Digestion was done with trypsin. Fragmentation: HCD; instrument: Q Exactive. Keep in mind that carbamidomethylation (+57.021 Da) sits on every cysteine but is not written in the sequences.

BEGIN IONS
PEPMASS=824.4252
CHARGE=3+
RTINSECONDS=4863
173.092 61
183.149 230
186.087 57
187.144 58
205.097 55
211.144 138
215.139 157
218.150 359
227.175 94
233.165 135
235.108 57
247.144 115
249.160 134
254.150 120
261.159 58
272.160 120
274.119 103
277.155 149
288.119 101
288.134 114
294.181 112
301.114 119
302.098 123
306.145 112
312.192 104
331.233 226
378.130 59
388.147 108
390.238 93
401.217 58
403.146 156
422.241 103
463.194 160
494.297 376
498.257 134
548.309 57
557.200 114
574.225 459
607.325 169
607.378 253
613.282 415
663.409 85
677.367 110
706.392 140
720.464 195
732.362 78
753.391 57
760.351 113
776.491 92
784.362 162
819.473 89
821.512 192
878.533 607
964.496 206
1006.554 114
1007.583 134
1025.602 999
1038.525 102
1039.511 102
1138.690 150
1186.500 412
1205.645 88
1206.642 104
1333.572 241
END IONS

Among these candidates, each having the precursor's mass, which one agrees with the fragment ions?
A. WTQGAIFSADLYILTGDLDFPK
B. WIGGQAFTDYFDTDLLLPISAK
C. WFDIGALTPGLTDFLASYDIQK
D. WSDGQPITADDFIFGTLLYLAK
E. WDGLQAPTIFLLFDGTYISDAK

The answer is WSDGQPITADDFIFGTLLYLAK, option D. A count of matched b and y ions gives 2 for A, 1 for B, 1 for C, 14 for D and 1 for E.

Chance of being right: 0.99
Matched peaks:
1025.602,y9
878.533,y8
574.225,b5
613.282,int(PITADD)
1186.500,b11
494.297,y4
218.150,y2
607.378,y5
1333.572,b12
183.149,int(PI-CO)
331.233,y3
720.464,y6
821.512,y7
784.362,b7
215.139,int(IT)
403.146,int(TADD)
1138.690,y10
277.155,int(LY)
211.144,int(PI)
233.165,int(FI-CO)
249.160,int(LY-CO)
498.257,int(PITAD)
1007.583,y9-H2O
302.098,int(ADD)
254.150,int(GTL-H2O)
272.160,int(GTL)
301.114,int(DGQ)
288.134,int(FGT-H2O)
557.200,b5-NH3
306.145,int(FGT)
294.181,int(PIT-H2O)
388.147,int(SDGQ)
312.192,int(PIT)
274.119,b2
288.119,int(TAD)
227.175,int(LL)
390.238,int(LLY)
173.092,int(TA)
378.130,int(DDF)
187.144,int(IT-CO)
261.159,int(FI)
186.087,int(GQ)
205.097,int(FG)